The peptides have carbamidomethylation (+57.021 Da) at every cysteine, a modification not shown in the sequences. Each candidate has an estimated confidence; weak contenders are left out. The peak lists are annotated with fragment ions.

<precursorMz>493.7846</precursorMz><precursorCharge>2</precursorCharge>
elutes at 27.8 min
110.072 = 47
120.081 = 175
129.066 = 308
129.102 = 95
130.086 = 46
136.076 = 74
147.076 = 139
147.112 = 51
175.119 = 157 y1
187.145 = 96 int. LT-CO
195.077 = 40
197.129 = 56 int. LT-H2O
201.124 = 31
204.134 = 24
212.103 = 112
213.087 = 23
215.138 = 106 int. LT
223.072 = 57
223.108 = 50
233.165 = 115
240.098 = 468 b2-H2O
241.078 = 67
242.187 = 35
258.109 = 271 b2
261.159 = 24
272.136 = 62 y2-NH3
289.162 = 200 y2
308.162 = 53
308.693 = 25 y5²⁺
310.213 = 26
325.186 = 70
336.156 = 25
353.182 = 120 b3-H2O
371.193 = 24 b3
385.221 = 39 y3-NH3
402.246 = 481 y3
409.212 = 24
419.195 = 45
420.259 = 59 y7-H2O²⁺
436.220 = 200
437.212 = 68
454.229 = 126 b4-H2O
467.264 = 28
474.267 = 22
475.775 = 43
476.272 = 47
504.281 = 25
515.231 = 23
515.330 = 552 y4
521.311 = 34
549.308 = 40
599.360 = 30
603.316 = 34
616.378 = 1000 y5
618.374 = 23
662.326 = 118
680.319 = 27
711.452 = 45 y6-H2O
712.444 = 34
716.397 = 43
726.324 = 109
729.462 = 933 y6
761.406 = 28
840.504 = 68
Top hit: EQLTLLNR (0.99)
Formula: C42H75N13O14; Calculated mass: 985.5556 Da; Protein: B30.2/SPRY domain-containing protein (si:ch211-14a17.10, A0A8D3E3G7); Protein positions: 112-119; Measured neutral mass: 985.555 Da

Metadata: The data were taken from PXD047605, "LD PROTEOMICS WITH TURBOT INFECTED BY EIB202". The sample was prepared from Scophthalmus maximus. Sample conditions: material: liver lipid droplets; time: 48 hours post-injection; treatment: PBS injection (control). Proteolysis was carried out with trypsin. Acquisition: HCD on Q Exactive HF.